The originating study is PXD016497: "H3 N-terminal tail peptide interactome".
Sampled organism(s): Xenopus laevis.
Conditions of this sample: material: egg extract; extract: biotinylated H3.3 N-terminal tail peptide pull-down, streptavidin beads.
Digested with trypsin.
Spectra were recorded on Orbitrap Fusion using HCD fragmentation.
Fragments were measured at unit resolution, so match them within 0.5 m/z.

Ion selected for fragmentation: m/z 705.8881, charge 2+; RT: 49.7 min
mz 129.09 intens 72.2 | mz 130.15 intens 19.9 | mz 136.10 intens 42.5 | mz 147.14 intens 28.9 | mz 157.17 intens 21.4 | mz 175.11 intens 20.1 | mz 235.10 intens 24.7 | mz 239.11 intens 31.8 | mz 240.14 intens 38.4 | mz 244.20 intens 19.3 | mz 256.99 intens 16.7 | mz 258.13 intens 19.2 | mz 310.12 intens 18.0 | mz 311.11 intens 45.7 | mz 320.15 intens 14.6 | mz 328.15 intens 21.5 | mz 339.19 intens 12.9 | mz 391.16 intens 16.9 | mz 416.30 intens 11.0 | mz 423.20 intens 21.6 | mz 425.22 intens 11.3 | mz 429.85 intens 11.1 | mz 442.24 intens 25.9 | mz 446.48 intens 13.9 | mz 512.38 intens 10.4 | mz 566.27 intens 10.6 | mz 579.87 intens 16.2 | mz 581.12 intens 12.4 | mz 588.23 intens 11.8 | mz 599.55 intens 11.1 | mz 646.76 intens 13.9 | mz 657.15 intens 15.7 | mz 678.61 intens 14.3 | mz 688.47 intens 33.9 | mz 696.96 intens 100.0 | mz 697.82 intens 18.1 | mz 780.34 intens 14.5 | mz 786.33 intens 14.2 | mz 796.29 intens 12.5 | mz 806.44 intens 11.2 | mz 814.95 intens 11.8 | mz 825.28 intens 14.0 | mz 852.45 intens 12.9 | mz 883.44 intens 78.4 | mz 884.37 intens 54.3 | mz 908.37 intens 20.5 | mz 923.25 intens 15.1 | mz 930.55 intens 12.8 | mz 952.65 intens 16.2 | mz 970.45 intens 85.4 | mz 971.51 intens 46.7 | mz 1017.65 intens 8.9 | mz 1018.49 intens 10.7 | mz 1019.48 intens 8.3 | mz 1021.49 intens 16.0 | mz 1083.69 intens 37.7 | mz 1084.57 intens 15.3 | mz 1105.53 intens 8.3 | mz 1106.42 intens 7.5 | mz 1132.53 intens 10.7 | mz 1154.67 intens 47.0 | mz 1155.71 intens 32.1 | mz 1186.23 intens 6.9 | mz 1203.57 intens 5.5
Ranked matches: {"QQAISPEQILQR": "99%"}
Modifications: none; Elemental formula: C60H103N19O20; Intensity explained: 53%; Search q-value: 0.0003; Source protein: Peroxisomal bifunctional enzyme (ehhadh.S, A0A1L8EPM2); Protein's organism: Xenopus laevis; Precursor neutral mass: 1409.762 Da
What each peak is:
y_1-H2O	157.17
y_1	175.11
b_2-H2O	239.11
b_2-NH3	240.14
b_2	256.99
b_3-H2O	310.12
b_3-NH3	311.11
b_3	328.15
y_3	416.30
b_4-H2O	423.20
y_7++	442.24
precursor-H2O++	696.96
y_6	786.33
y_7	883.44
y_7 13C	884.37
y_8	970.45
y_8 13C	971.51
y_9	1083.69
y_9 13C	1084.57
y_10	1154.67
y_10 13C	1155.71